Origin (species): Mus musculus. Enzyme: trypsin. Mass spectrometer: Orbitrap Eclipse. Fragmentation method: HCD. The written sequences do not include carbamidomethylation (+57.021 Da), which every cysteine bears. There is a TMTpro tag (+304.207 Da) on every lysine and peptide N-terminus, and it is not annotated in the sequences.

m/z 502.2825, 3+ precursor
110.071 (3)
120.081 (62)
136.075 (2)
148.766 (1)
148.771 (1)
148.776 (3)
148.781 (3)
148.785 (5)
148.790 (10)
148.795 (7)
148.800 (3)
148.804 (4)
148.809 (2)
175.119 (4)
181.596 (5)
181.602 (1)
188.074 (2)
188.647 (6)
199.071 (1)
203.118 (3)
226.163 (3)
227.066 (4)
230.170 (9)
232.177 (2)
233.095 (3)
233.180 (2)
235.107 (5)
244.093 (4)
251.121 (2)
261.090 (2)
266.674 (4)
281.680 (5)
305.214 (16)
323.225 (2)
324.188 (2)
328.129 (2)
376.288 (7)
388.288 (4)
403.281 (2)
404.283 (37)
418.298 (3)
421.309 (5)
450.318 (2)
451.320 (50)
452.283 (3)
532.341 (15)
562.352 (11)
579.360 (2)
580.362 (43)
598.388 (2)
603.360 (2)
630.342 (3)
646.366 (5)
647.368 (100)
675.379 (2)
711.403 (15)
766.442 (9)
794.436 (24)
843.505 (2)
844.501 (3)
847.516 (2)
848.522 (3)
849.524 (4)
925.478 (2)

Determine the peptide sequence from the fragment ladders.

Precursor at m/z 502.2825 and 3+, hence neutral mass 1503.826 Da.

y series | from C-terminus | start H2O + H+ (19.018):
y1 451.320: +432.302 = K(+304.21)
y2 580.362: +129.042 = E
y3 711.403: +131.041 = M
What is left from the last y ion to MH+: 793.43 = a gap (residues unknown)

Take a proton (1.007) as the start and read the b series from the N-terminus:
b1 404.283: +403.276 = V with the terminal +304.21
b2 532.341: +128.058 = Q
b3 647.368: +115.027 = D
b4 794.436: +147.068 = F
b5 925.478: +131.042 = M
Last b -> MH+ - H2O (whole peptide): 561.34 = tentatively E + K(+304.21), order unknown

The peptide in the match is VQDFMEK, at 1503.825 Da by calculation.

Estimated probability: 99%
Assigned peaks:
  451.32 y1
  226.16 y1++
  580.36 y2
  711.40 y3
  404.28 b1
  532.34 b2
  647.37 b3
  794.44 b4
  925.48 b5
  562.35 y2-H2O
  281.68 y2-H2O++
  630.34 b3-NH3
  376.29 a1
  766.44 a4
  233.10 internal-ME-CO
  244.09 internal-QD
  261.09 internal-ME
  120.08 imm F
  305.21 tag ion